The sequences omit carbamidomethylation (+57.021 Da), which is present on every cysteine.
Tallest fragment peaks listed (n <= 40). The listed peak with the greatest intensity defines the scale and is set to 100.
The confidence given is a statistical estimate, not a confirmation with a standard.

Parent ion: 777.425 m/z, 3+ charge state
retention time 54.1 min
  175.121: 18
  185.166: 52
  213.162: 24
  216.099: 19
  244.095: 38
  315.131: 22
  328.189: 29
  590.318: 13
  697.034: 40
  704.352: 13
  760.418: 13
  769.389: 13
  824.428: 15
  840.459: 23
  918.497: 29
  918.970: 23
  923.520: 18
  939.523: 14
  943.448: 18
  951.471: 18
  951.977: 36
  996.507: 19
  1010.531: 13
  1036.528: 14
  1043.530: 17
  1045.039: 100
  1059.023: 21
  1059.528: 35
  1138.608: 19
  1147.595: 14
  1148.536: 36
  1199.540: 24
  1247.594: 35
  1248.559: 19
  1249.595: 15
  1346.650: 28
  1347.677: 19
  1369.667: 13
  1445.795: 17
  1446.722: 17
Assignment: IKPGVTTEEIDHAVHLACIAR, probable, 90%
Modifications: only the fixed ones
Theoretical neutral mass: 2329.2213 Da
Bonds covered: 7 of 20
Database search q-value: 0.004
Protein's organism: Homo sapiens
Marked peaks: y19²⁺ = 1045.039; y7 = 840.459; y18²⁺ = 996.507; y1 = 175.121; y10 = 1147.595; y19-NH3²⁺ = 1036.528; y8 = 939.523; y5 = 590.318

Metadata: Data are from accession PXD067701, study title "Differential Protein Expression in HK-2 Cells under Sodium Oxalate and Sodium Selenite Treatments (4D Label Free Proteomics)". Sample from Homo sapiens. For digestion, trypsin was used. Fragmentation by HCD; spectra measured on Q Exactive.